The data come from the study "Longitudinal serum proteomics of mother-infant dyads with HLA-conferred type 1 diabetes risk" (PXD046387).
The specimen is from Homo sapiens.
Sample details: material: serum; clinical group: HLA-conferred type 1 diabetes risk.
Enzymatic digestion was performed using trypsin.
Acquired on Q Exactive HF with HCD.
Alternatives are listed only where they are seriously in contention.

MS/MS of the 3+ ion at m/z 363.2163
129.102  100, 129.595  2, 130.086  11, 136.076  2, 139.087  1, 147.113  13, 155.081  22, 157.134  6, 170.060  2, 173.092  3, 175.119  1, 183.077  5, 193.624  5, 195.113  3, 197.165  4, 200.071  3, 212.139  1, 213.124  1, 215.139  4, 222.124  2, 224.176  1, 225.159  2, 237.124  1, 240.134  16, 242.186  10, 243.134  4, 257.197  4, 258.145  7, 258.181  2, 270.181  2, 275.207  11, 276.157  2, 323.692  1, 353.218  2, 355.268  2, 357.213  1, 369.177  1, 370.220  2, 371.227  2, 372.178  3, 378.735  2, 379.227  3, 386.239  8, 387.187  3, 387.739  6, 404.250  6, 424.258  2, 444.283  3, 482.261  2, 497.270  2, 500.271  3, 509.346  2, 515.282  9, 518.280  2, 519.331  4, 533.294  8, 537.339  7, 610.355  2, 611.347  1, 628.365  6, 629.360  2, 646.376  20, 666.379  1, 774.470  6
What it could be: {"EALKLEEKK": "99%"}
Modified residues: none | Molecular formula: C48H86N12O16 | Calculated mass: 1086.6285 Da | Error: -1.3 ppm | Backbone bonds with an ion: 7 of 8 | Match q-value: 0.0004 | From protein: Complement C3 (C3, P01024) | Position in protein: 1592-1600 | Organism: Homo sapiens | Observed mass: 1086.627 Da | Residues whose order the peaks leave open: E1-A2
Matched peaks:
147.113: y1
275.207: y2
404.250: y3
533.294: y4
646.376: y5
323.692: y5²⁺
774.470: y6
387.739: y6²⁺
444.283: y7²⁺
129.102: y1-H2O
130.086: y1-NH3
257.197: y2-H2O
258.181: y2-NH3
129.595: y2-NH3²⁺
386.239: y3-H2O
193.624: y3-H2O²⁺
515.282: y4-H2O
258.145: y4-H2O²⁺
628.365: y5-H2O
378.735: y6-H2O²⁺
379.227: y6-NH3²⁺
183.077: b2-H2O
424.258: b4-H2O
213.124: b4-NH3²⁺
537.339: b5-H2O
666.379: b6-H2O
173.092: a2
357.213: p-H2O³⁺
215.139: int(LE-CO)
242.186: int(LK)
243.134: int(LE)
353.218: int(KLE-H2O)
355.268: int(LKL)
369.177: int(EEK-H2O)
371.227: int(KLE)
372.178: int(LEE)
387.187: int(EEK)
500.271: int(KLEE)